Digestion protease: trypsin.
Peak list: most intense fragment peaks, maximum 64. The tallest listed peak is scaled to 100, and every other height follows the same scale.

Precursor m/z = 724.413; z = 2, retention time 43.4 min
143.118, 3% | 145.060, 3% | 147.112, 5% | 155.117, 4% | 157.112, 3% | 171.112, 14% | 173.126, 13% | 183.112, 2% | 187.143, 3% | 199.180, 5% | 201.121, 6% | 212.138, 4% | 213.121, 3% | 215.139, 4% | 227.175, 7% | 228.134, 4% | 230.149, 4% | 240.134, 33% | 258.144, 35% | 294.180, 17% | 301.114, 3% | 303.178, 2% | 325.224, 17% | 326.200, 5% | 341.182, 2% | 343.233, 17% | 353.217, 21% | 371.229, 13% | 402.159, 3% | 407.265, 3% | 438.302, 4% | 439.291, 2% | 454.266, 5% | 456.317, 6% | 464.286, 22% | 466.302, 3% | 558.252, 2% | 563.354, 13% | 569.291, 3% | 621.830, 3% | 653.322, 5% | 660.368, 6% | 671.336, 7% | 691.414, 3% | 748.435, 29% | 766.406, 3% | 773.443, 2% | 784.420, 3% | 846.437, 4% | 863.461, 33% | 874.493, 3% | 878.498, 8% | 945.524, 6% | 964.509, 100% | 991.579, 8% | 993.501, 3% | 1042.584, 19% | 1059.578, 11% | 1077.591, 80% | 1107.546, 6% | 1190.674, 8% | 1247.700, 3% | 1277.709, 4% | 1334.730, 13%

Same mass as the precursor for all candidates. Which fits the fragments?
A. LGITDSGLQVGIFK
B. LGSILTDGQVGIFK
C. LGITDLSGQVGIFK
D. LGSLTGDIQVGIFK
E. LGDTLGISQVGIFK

B.

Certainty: confident, 99%
Annotation: y9 = 964.509, y10 = 1077.591, b3 = 258.144, b3-H2O = 240.134, y8 = 863.461, y7 = 748.435, y4 = 464.286, b4-H2O = 353.217, y2 = 294.180, a4 = 343.233, b2 = 171.112, internal SI-CO = 173.126, y13 = 1334.730, y5 = 563.354, b4 = 371.229, y10-H2O = 1059.578, y11 = 1190.674, internal IL = 227.175, internal SI = 201.121, internal IL-CO = 199.180, y1 = 147.112, internal LT = 215.139, y8-NH3 = 846.437, a3 = 230.149, internal QV = 228.134, y12 = 1277.709, internal TDGQ = 402.159, y3 = 407.265, y6 = 691.414, internal LT-CO = 187.143, internal DGQ = 301.114, b5-H2O = 466.302, a2 = 143.118, internal GS = 145.060, internal SI-H2O = 183.112